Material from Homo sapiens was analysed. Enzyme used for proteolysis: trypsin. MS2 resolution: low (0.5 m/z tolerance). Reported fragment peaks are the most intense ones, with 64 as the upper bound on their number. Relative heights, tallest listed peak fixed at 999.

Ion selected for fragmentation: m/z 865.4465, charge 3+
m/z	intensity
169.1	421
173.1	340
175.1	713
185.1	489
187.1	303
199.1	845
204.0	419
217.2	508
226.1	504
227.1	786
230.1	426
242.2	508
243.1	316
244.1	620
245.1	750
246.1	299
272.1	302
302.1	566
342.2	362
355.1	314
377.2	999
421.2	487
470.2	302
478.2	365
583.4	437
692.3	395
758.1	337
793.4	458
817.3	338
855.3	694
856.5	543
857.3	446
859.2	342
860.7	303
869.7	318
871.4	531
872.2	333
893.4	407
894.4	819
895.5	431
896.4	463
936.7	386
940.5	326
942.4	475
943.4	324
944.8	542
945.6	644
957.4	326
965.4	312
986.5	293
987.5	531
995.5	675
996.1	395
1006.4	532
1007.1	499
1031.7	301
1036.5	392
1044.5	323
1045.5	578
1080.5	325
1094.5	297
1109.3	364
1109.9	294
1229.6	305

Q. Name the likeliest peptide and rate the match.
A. IIDKISPEKLVEWTSPGHMEER
Confidence in the match: high, 99%

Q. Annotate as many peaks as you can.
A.
ion	m/z
y1	175.1
a2	199.1
b2	227.1
b3	342.2
b4	470.2
b5	583.4
y7	855.3
b8	896.4
y8	942.4
y8 M+1	943.4
y17²⁺	1006.4
y10	1229.6

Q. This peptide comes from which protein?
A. Serpin B13 (SERPINB13, Q9UIV8), residues 258 to 279.

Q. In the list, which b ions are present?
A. b2, b3, b4, b5 and b8.

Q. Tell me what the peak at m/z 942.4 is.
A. m/z 942.4 is y8: the last 8 residues (SPGHMEER), charge 1+.

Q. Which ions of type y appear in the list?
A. y1, y7, y8, y10 and y17.